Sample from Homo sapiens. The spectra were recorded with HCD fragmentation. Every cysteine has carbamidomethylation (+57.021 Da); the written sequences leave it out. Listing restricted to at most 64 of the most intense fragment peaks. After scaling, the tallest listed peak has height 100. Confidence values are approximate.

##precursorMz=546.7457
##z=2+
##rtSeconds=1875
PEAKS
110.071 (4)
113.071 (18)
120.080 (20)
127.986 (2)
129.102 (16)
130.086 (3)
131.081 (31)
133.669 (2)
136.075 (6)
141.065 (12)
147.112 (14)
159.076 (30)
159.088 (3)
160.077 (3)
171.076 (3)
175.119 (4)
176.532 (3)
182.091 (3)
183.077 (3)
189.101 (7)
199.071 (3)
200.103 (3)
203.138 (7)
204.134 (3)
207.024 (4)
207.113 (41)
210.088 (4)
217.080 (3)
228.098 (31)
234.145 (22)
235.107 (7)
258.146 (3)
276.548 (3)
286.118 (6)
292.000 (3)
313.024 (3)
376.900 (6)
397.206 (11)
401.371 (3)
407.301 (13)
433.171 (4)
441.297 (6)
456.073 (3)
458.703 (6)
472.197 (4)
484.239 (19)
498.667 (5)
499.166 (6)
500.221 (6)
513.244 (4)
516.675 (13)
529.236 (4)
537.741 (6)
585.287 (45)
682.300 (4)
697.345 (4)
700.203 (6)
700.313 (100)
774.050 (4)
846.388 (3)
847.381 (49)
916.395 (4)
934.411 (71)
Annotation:
  147.112 y1 +K
  234.145 y2 +S
  397.206 y3 +Y
  484.239 y4 +S
  585.287 y5 +T
  700.313 y6 +D
  847.381 y7 +F
  934.411 y8 +S
  159.076 b2 +GT
  129.102 y1-18
  130.086 y1-17
  682.300 y6-18
  916.395 y8-18
  458.703 y8-18^2
  141.065 b2-18
  228.098 b3-18
  131.081 a2
  537.741 precursor-18^2
  199.071 int. DT-18
  207.113 int. SF-28
  217.080 int. DT
  235.107 int. SF
  120.080 Imm-F
  136.075 Imm-Y
Best match: GTSFDTSYSK (near certain)
Molecular formula: C47H69N11O19
Theoretical neutral mass: 1091.4771 Da
Mass error: -0.2 ppm
Share of listed intensity explained: 75%
Cleavages seen: 8 of 9
Protein match: Peptidyl-prolyl cis-trans isomerase FKBP10 (FKBP10, Q96AY3)
Residues: 188-197
Neutral mass: 1091.477 Da
Residues the ladder does not order: G1-T2